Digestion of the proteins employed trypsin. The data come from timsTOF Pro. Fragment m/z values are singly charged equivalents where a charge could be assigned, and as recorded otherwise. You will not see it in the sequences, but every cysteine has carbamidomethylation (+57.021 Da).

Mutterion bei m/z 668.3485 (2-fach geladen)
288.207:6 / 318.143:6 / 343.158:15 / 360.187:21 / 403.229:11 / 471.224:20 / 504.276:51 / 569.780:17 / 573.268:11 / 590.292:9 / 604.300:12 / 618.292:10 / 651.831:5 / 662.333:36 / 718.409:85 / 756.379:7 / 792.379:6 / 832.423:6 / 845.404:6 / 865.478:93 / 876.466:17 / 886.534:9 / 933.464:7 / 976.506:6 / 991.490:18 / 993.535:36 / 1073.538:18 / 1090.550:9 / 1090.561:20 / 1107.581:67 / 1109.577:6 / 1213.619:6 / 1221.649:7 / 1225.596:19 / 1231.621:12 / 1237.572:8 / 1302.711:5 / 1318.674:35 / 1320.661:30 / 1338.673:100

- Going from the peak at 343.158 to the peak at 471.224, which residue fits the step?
  The two peaks differ by 128.066; this matches glutamine (Q), residue mass 128.059.

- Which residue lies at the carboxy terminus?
  R (arginine).

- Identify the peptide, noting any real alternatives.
  1. DLNQFK(hib)TDIR 90%

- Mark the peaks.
  y2 at 288.207, b3 at 343.158, y3 at 403.229, b4 at 471.224, y4 at 504.276, a5 at 590.292, b5 at 618.292, y5 at 718.409, b6 at 832.423, y6 at 865.478, b7 at 933.464, y7-NH3 at 976.506, y7 at 993.535, y8-NH3 at 1090.550, y8 at 1107.581